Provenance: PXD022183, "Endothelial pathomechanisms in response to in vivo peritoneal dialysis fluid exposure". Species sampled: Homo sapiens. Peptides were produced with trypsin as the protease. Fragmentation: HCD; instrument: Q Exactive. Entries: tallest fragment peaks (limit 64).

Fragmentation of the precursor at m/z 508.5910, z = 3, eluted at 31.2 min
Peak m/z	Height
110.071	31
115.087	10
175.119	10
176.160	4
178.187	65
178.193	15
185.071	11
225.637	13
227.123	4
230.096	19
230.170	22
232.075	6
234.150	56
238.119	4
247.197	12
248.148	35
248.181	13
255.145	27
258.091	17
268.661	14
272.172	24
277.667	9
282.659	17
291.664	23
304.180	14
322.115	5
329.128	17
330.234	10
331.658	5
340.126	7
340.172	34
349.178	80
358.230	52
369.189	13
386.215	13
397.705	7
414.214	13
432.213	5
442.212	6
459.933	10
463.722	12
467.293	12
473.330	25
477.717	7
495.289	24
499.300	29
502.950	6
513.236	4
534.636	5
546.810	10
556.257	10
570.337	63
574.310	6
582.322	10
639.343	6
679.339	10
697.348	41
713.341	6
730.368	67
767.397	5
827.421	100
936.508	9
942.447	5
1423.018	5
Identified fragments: {"175.119": "y1 +R", "272.172": "y2 +P", "386.215": "y3 +N", "499.300": "y4 +L", "570.337": "y5 +A", "730.368": "y6 +C(+57.02)", "827.421": "y7 +P", "414.214": "y7 2+", "942.447": "y8 +D", "358.230": "b1 +(+229.16)-Q", "495.289": "b2 +H", "248.148": "b2 2+", "582.322": "b3 +S", "291.664": "b3 2+", "697.348": "b4 +D", "349.178": "b4 2+", "397.705": "b5 2+ +P", "477.717": "b6 2+ +C(+57.02)", "513.236": "b7 2+ +A", "255.145": "y2-NH3", "369.189": "y3-NH3", "713.341": "y6-NH3", "282.659": "b3-H2O 2+", "679.339": "b4-H2O", "340.172": "b4-H2O 2+", "330.234": "a1", "467.293": "a2", "230.096": "internal PC(+57.02)-CO", "232.075": "internal C(+57.02)A", "258.091": "internal PC(+57.02)", "322.115": "internal HSD-H2O", "329.128": "internal PC(+57.02)A", "340.126": "internal HSD", "442.212": "internal PC(+57.02)AL", "556.257": "internal PC(+57.02)ALN", "110.071": "imm H", "230.170": "cleaved tag"}
Candidate sequences:
- (+229.16)-QHSDPC(+57.02)ALNPR, high, 99%
Formula: C60[13C]4H103N20[15N]O20S; Precursor mass error: -0.1 ppm; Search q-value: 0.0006; Source protein: von Willebrand factor (VWF, P04275); Organism: Homo sapiens; Measured neutral mass: 1522.751 Da; Residues whose order the peaks leave open: none